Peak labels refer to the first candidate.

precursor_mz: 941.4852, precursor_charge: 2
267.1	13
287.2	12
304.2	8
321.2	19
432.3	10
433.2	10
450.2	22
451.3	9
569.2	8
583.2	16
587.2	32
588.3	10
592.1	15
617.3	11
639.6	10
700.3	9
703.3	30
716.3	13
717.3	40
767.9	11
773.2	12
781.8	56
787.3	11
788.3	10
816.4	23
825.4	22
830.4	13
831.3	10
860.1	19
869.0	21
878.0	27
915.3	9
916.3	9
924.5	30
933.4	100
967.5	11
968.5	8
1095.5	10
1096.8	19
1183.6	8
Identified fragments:
321.2: y3
450.2: y4
587.2: y5
700.3: y6
787.3: y7
915.3: y8
617.3: b5
716.3: b6
830.4: b7
967.5: b8
1095.5: b9
717.3: b12^2
781.8: b13^2
432.3: y4-H2O
569.2: y5-H2O
287.2: b2-NH3
933.4: parent-NH3^2
451.3: y4+i
588.3: y5+i
968.5: b8+i
Putative peptide: FRELAVNHQSLHESSK
How sure: firm, 99%
Mods: none; Monoisotopic mass: 1880.9493 Da; Error: +3.5 ppm; Intensity explained: 56%; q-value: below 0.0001; From protein: Uncharacterized protein YxbC (yxbC, P46327); Protein positions: 262-277; Protein's organism: Bacillus subtilis; Residues whose order the peaks leave open: F1-A5, S14-K16

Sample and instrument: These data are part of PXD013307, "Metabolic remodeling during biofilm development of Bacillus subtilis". The sample originates from Bacillus subtilis subsp. subtilis NCIB 3610 = ATCC 6051 = DSM 10. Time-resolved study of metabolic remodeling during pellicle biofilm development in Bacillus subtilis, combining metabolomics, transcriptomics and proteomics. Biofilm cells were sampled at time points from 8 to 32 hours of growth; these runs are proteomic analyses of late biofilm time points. The sample: strain: NCIB 3610; material: pellicle biofilm cells; time: 28 h. Digestion was done with trypsin. Fragmentation mode: HCD. MS2 resolution: low (0.5 m/z tolerance).